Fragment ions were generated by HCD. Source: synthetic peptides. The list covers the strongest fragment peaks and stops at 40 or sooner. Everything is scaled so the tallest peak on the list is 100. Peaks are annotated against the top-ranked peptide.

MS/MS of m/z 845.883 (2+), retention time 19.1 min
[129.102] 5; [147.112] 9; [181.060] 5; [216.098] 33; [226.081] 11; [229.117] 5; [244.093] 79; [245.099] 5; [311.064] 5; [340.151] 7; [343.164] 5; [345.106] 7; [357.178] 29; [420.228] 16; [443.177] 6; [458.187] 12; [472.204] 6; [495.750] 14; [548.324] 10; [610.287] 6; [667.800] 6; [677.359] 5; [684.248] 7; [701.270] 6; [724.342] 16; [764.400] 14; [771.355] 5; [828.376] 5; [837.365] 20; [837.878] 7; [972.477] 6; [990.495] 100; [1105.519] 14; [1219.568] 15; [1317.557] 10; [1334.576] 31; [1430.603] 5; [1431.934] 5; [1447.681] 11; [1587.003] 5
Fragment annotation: 129.102 -> y1-H2O; 147.112 -> y1; 216.098 -> a2; 226.081 -> b2-H2O; 229.117 -> ID internal; 244.093 -> b2; 340.151 -> b3-NH3; 343.164 -> IDN internal; 345.106 -> DND internal; 357.178 -> b3; 420.228 -> y3; 443.177 -> PESE internal; 458.187 -> IDND internal; 472.204 -> b4; 495.750 -> y8++; 548.324 -> y4; 610.287 -> y10++; 667.800 -> y11++; 677.359 -> y5; 684.248 -> b6-NH3; 701.270 -> b6; 724.342 -> y12++; 764.400 -> y6; 837.365 -> p-NH3++; 972.477 -> y8-H2O; 990.495 -> y8; 1105.519 -> y9; 1219.568 -> y10; 1317.557 -> y11-NH3; 1334.576 -> y11; 1447.681 -> y12
Call: NEIDNDPESEKC(+57.02)IK
Match confidence: very high
Modified residues: carbamidomethylation on C12
Matched intensity: 92%
Measured neutral mass: 1689.751 Da
Residues whose order the peaks leave open: N1-E2, P7-E8, C12-I13